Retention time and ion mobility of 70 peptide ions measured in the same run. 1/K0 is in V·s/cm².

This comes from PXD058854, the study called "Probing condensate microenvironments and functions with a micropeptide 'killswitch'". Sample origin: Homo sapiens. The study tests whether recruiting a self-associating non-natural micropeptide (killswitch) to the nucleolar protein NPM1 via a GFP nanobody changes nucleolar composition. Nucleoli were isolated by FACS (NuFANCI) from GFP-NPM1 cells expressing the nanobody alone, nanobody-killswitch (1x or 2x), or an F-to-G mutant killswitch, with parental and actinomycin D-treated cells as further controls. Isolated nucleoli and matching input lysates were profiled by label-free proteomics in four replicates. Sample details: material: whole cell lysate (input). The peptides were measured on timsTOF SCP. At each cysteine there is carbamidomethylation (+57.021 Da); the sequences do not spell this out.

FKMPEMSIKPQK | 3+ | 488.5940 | 30.2 min | 0.807
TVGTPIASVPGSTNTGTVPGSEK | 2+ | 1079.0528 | 30.8 min | 1.175
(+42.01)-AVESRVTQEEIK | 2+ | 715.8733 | 25.0 min | 1.006
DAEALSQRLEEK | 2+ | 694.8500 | 22.5 min | 0.989
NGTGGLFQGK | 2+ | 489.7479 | 20.8 min | 0.812
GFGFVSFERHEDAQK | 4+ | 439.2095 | 31.8 min | 0.744
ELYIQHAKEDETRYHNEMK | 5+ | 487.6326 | 19.0 min | 0.796
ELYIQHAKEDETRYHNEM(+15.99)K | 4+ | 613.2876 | 19.0 min | 0.830
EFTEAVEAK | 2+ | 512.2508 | 18.9 min | 0.829
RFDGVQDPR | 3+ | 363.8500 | 14.9 min | 0.722
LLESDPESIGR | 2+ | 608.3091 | 24.3 min | 0.948
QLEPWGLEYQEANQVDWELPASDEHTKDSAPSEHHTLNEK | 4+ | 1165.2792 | 51.5 min | 1.227
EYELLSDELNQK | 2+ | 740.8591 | 36.3 min | 1.021
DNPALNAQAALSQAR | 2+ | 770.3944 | 31.8 min | 1.005
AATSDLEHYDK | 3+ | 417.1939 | 15.3 min | 0.728
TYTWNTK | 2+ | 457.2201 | 18.4 min | 0.788
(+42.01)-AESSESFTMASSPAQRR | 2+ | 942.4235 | 26.7 min | 1.195
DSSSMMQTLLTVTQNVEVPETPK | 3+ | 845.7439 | 59.7 min | 1.033
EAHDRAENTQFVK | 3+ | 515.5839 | 12.7 min | 0.787
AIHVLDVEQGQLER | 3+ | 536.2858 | 32.1 min | 0.786
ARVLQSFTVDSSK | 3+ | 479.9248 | 25.9 min | 0.768
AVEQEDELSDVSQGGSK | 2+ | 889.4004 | 20.7 min | 1.072
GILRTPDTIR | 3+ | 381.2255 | 24.9 min | 0.733
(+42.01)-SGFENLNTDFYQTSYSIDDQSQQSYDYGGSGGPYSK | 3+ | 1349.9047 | 50.5 min | 1.149
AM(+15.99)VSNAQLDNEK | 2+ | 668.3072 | 13.6 min | 0.945
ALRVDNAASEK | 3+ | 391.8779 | 12.7 min | 0.678
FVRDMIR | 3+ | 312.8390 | 19.7 min | 0.665
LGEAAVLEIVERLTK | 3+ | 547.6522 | 60.1 min | 0.863
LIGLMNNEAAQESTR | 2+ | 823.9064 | 32.1 min | 1.027
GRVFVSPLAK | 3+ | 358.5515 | 26.1 min | 0.704
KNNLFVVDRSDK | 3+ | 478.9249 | 20.4 min | 0.768
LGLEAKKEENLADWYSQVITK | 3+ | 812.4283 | 43.6 min | 0.973
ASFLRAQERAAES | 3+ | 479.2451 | 18.2 min | 0.715
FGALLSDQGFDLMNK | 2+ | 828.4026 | 49.5 min | 1.083
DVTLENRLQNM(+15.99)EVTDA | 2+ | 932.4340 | 39.9 min | 1.108
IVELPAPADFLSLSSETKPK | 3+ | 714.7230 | 53.0 min | 1.002
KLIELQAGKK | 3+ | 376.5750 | 16.3 min | 0.700
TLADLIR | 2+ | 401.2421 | 30.9 min | 0.747
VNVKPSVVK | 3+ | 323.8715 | 15.1 min | 0.706
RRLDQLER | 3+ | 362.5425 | 12.7 min | 0.687
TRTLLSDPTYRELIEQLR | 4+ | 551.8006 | 45.5 min | 0.802
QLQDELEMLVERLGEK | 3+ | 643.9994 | 58.6 min | 0.890
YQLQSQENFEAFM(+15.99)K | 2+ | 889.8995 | 34.0 min | 1.080
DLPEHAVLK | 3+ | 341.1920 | 22.0 min | 0.698
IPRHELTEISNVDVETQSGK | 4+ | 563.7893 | 27.2 min | 0.875
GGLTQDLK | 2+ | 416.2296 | 18.7 min | 0.765
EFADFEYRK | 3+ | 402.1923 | 25.5 min | 0.719
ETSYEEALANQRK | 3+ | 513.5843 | 18.8 min | 0.821
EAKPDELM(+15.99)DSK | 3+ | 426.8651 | 16.7 min | 0.727
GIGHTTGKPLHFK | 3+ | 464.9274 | 14.5 min | 0.781
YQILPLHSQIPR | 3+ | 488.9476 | 36.0 min | 0.829
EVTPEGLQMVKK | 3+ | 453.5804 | 25.1 min | 0.774
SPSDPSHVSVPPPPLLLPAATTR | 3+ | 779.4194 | 45.6 min | 0.917
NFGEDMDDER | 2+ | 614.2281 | 18.8 min | 0.906
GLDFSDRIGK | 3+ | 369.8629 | 27.2 min | 0.685
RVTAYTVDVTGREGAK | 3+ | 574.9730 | 19.2 min | 0.869
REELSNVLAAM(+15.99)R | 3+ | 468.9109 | 37.5 min | 0.764
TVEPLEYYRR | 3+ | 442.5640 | 26.0 min | 0.739
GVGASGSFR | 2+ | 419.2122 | 14.4 min | 0.732
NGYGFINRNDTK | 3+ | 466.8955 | 19.5 min | 0.738
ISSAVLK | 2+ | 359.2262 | 17.9 min | 0.698
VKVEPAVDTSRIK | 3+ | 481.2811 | 19.4 min | 0.831
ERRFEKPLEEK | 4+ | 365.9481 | 12.5 min | 0.696
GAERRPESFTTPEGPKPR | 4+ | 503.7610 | 15.7 min | 0.844
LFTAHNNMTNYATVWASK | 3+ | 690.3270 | 38.6 min | 0.879
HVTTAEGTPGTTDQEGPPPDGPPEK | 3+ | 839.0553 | 17.4 min | 0.914
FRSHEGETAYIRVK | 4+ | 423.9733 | 16.4 min | 0.748
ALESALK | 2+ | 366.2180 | 17.6 min | 0.706
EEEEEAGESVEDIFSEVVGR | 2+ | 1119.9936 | 56.2 min | 1.221
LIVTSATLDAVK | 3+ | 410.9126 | 31.4 min | 0.707